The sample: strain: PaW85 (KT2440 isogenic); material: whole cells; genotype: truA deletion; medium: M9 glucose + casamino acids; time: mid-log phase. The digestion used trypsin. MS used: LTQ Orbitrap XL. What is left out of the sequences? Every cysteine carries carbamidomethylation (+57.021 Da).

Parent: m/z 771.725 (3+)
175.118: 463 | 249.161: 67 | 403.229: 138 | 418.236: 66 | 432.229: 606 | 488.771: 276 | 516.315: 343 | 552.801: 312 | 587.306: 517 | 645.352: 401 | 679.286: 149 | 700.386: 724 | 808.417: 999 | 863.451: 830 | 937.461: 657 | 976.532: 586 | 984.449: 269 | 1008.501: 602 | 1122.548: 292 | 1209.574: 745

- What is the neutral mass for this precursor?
  That works out to 2312.153 Da: (m/z − 1.00728) × 3.

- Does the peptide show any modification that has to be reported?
  None to report.

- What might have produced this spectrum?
  AAGHHLLYLQSNAEYELIDR
Confidence: 99%

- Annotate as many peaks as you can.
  {"y1": 175.118, "y3": 403.229, "y4": 516.315, "y5": 645.352, "y6": 808.417, "y7": 937.461, "y8": 1008.501, "y9": 1122.548, "y10": 1209.574, "b6": 587.306, "b7": 700.386, "b8": 863.451, "b8++": 432.229, "b9": 976.532, "b9++": 488.771, "b10++": 552.801}

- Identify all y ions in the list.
  y1, y3, y4, y5, y6, y7, y8, y9 and y10.

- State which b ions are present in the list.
  b6, b7, b8, b9 and b10.